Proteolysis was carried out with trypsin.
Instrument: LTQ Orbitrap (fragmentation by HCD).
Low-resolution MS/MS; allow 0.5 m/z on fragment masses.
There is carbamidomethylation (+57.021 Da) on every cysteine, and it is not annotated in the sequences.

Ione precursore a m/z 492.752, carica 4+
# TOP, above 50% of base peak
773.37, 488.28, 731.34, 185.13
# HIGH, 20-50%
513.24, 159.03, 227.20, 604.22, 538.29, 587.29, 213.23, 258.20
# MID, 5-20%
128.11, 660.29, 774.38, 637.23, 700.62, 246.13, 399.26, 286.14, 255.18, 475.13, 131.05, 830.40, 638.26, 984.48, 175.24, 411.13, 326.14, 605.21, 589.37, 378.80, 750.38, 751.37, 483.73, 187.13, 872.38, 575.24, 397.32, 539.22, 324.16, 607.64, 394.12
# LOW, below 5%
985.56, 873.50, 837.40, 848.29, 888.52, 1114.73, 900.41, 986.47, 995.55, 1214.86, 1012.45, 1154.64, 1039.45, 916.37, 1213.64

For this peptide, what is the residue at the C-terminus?
Arginine, symbol R.

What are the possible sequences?
GTSWHWTKPHLVYEAR
Match confidence: 99%

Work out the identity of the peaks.
| m/z | ion |
|---|---|
| 488.28 | precursor-H2O++++ |
| 513.24 | y(12)+++ |
| 604.22 | y(14)+++ |
| 538.29 | y(4) |
| 637.23 | y(5) |
| 700.62 | y(11)++ |
| 246.13 | y(2) or b(3) |
| 131.05 | a(2) |
| 984.48 | y(8) or b(8) |
| 175.24 | y(1) |
| 750.38 | y(6) |
| 483.73 | b(8)-H2O++ or y(8)-H2O++ |
| 539.22 | y(4) M+1 |
| 607.64 | y(10)++ |
| 1213.64 | y(10) |

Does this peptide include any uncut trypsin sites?
No missed sites.